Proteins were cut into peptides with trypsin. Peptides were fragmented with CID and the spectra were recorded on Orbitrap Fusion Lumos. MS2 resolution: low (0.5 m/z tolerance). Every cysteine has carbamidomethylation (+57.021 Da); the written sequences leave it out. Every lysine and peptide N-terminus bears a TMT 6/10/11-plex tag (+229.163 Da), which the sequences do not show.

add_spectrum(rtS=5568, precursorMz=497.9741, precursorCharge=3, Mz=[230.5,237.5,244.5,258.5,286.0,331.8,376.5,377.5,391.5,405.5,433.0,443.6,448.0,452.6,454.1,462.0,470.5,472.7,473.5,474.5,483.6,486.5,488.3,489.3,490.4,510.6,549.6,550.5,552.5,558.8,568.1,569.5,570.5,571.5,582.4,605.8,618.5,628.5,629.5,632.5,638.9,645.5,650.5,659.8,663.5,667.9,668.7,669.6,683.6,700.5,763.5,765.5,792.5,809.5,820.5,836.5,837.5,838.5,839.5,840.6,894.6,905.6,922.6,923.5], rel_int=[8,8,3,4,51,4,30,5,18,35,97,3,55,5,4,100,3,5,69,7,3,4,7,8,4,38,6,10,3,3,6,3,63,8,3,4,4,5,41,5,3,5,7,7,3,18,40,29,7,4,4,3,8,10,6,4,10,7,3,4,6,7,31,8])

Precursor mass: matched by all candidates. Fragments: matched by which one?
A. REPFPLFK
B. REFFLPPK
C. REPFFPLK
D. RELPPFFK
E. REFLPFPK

B, sequence REFFLPPK. Matches (b and y ions) = 4 for A, 15 for B, 5 for C, 6 for D and 8 for E.

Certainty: almost certain
Identified fragments: 462.0 = b5++, 473.5 = y2, 570.5 = y3, 286.0 = y3++, 510.6 = b6++, 405.5 = b4++, 922.6 = b5, 376.5 = y1, 809.5 = b4, 923.5 = b5 13C, 571.5 = y3 13C, 474.5 = y2 13C, 683.6 = y4, 377.5 = y1 13C